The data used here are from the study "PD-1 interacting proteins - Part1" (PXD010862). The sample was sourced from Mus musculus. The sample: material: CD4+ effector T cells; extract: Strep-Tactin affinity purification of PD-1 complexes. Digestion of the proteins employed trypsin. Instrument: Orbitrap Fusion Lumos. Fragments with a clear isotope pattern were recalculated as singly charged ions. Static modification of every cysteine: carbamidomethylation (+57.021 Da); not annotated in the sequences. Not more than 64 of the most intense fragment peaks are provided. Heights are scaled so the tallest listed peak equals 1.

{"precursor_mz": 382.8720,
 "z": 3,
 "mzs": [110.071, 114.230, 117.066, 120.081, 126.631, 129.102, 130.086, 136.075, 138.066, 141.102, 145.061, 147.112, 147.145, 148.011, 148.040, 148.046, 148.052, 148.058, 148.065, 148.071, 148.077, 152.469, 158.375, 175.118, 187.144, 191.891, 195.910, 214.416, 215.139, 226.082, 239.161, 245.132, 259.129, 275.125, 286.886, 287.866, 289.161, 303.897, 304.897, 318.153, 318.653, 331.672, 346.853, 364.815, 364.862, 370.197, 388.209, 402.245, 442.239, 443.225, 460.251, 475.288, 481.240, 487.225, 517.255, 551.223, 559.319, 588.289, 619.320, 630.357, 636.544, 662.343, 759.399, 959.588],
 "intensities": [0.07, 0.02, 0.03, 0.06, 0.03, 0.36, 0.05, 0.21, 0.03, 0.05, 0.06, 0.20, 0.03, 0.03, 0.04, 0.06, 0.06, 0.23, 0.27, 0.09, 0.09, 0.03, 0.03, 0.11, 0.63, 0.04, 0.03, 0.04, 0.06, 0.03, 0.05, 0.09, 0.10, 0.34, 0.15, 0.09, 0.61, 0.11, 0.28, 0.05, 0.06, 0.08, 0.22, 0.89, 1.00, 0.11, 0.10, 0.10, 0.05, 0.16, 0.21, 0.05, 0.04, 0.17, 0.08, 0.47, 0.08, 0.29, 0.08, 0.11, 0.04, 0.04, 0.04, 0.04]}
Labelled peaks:
| m/z | ion |
|---|---|
| 147.112 | y1 |
| 460.251 | y4 |
| 559.319 | y5 |
| 630.357 | y6 |
| 759.399 | y7 |
| 275.125 | b2 |
| 138.066 | b2^2 |
| 388.209 | b3 |
| 517.255 | b4 |
| 259.129 | b4^2 |
| 588.289 | b5 |
| 129.102 | y1-H2O |
| 130.086 | y1-NH3 |
| 442.239 | y4-H2O |
| 443.225 | y4-NH3 |
| 370.197 | b3-H2O |
| 110.071 | imm. H |
Best candidate: HHLEAVQNAK (high)
Mods: none
Theoretical neutral mass: 1145.5942 Da
Share of listed intensity explained: 25%
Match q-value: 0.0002
From protein: Bridging integrator 2 (Bin2, D3Z6Q9)
Measured neutral mass: 1145.594 Da